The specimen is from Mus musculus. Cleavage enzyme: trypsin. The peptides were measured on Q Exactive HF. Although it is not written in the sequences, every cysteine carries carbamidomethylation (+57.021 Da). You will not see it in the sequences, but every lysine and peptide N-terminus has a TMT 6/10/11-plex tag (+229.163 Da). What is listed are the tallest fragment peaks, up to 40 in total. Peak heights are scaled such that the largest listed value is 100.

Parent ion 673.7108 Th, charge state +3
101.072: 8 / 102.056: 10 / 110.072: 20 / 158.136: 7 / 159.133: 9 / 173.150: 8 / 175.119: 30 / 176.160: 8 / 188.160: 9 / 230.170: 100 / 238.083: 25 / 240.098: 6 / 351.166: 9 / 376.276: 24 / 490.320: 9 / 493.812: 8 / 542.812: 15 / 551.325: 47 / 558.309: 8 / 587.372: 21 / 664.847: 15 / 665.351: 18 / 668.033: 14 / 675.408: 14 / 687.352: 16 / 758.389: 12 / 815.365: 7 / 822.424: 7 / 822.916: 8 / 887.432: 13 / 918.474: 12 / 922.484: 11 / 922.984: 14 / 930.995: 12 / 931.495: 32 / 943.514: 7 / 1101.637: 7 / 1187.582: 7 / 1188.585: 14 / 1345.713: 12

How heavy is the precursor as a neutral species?
The calculation (m/z − 1.00728) × 3 returns 2018.111 Da.

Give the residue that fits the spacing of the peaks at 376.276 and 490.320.
Gap: 114.044 | Match: asparagine (N) | Residue mass: 114.043

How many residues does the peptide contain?
The peptide has 11 residues.

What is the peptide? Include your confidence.
KRNEDEDSPNK
Match confidence: almost certain

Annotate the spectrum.
immonium E = 102.056, cleaved tag = 230.170, y1 = 376.276, y2 = 490.320, b4^2 = 493.812, b5-NH3^2 = 542.812, b5^2 = 551.325, y3 = 587.372, b7-NH3^2 = 664.847, b7-NH3^2+i = 665.351, parent-NH3^3 = 668.033, b10^2 = 822.424, y6 = 918.474, b5 = 1101.637, b7 = 1345.713

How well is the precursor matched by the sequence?
The theoretical value, m/z 673.7073, yields a relative error of +5.2 ppm.